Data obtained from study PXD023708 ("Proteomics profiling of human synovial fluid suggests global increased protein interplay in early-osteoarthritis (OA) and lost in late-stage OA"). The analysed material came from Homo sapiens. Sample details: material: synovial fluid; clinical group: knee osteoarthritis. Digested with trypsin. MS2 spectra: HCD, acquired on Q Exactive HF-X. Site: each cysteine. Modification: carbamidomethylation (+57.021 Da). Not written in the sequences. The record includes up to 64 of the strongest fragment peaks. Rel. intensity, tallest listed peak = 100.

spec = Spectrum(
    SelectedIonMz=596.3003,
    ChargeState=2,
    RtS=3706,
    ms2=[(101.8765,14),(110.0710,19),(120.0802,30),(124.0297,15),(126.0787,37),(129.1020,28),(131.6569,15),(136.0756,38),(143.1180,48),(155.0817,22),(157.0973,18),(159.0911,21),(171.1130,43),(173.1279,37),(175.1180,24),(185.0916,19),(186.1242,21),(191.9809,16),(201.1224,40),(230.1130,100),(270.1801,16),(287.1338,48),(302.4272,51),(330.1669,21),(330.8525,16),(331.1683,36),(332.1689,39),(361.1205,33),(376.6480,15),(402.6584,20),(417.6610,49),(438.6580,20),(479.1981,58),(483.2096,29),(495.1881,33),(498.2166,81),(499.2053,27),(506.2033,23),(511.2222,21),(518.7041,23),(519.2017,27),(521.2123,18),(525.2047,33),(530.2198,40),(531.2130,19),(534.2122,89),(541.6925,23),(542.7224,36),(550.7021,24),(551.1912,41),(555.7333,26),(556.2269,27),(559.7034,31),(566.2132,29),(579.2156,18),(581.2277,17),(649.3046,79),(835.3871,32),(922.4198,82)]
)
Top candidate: GIVSWGIGCSR [99%]
PTMs: only the fixed ones | Formula: C51H82N16O15S | Calculated mass: 1190.5866 Da | Intensity explained: 21% | Bond coverage: 6 of 10 | Protein: Complement C1r subcomponent (C1R, P00736) | Position in protein: 672-682 | Species: Homo sapiens | Cleavage: one end was not made by the enzyme | Residues the ladder does not order: G1-I2, G6-I7, G8-S10
Peaks accounted for: a2 143.1180; imm(W) 159.0911; b2 171.1130; y1 175.1180; b3 270.1801; y4 479.1981; y6 649.3046; y7 835.3871; y8 922.4198